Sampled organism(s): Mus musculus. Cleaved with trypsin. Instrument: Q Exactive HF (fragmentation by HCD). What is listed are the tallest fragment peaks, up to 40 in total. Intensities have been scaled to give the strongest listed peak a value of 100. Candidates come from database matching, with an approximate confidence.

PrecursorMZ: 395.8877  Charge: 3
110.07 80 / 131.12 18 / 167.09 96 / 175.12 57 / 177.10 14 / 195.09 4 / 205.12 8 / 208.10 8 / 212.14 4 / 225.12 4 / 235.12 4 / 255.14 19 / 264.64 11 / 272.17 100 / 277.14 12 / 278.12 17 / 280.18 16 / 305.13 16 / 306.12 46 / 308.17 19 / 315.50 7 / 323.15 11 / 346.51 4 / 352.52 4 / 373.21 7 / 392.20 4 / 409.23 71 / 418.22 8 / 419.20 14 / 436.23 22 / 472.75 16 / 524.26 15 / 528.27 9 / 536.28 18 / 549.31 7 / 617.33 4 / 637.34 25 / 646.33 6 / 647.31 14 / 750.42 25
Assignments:
- 175.12: y1
- 272.17: y2
- 409.23: y3
- 205.12: y3++
- 524.26: y4
- 637.34: y5
- 750.42: y6
- 472.75: y7++
- 315.50: y7+++
- 436.23: b3
- 549.31: b4
- 255.14: y2-NH3
- 392.20: y3-NH3
- 528.27: y8-NH3++
- 225.12: b2-NH3
- 418.22: b3-H2O
- 419.20: b3-NH3
- 235.12: int(HP)
- 280.18: int(H(cam)L-CO)
- 308.17: int(H(cam)L)
- 323.15: int(QH(cam))
- 536.28: int(H(cam)LLD)
- 110.07: Imm-H
Leading candidate: LQH(cam)LLDHPR
Certainty: highly likely
Could also be: nothing close
Mods: carbamidomethylation on H3
Elemental formula: C52H84N18O14
Bonds covered: 7 of 8
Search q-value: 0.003
Source protein: NACHT, LRR and PYD domains-containing protein 3 (Nlrp3, Q8R4B8)
Precursor neutral mass: 1184.641 Da
Residues whose order the peaks leave open: L1-Q2